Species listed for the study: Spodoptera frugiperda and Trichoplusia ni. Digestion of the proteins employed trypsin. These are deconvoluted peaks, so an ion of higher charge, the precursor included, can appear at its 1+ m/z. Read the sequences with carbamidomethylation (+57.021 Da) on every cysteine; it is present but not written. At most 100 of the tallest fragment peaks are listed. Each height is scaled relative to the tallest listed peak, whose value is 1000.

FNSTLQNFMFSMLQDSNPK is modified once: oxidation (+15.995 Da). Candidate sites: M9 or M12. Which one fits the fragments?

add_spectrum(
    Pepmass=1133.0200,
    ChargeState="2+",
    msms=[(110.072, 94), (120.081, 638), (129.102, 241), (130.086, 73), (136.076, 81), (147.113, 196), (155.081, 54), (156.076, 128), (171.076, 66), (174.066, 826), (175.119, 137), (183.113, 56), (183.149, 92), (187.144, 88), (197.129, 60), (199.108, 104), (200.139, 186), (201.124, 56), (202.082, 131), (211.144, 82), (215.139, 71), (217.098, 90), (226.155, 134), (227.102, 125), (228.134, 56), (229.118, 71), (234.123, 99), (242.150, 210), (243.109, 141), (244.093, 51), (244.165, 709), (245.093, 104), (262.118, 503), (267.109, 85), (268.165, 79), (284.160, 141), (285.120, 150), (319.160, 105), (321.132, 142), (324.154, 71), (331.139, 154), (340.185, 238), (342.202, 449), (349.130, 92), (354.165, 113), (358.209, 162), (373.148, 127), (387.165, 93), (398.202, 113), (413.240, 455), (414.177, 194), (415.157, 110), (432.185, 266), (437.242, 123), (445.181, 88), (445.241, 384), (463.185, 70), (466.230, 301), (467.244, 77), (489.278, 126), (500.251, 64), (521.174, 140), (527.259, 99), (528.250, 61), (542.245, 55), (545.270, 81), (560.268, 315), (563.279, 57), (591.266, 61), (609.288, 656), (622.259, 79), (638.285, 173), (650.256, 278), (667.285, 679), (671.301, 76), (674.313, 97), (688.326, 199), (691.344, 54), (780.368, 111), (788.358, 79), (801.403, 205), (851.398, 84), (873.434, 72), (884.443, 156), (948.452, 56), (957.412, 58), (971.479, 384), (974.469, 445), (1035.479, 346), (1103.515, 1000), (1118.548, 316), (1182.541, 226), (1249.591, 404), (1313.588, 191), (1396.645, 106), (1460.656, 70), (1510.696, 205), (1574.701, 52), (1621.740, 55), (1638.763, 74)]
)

Answer: M12 (FNSTLQNFMFSM[Oxidation]LQDSNPK). Supporting ion data: y8 at 948.452, y9 at 1035.479 and y10 at 1182.541. Fit: M12, not M9.

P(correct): 0.99
Fragment annotation: immonium F at 120.081 | y1-H2O at 129.102 | y1-NH3 at 130.086 | y1 at 147.113 | y2-H2O at 226.155 | a2 at 234.123 | y2 at 244.165 | b2-NH3 at 245.093 | b2 at 262.118 | b3-H2O at 331.139 | y3 at 358.209 | b4-H2O at 432.185 | y4 at 445.241 | b5-H2O at 545.270 | y5 at 560.268 | b5 at 563.279 | y6-NH3 at 671.301 | b6-NH3 at 674.313 | y6 at 688.326 | b6 at 691.344 | b7-NH3 at 788.358 | y8-CH4SO at 884.443 | y8 at 948.452 | y9-CH4SO at 971.479 | y9 at 1035.479 | y10-CH4SO at 1118.548 | y10 at 1182.541 | y11-CH4SO at 1249.591 | y11 at 1313.588 | y12 at 1460.656 | y13-CH4SO at 1510.696 | y13 at 1574.701 | y14-CH4SO at 1638.763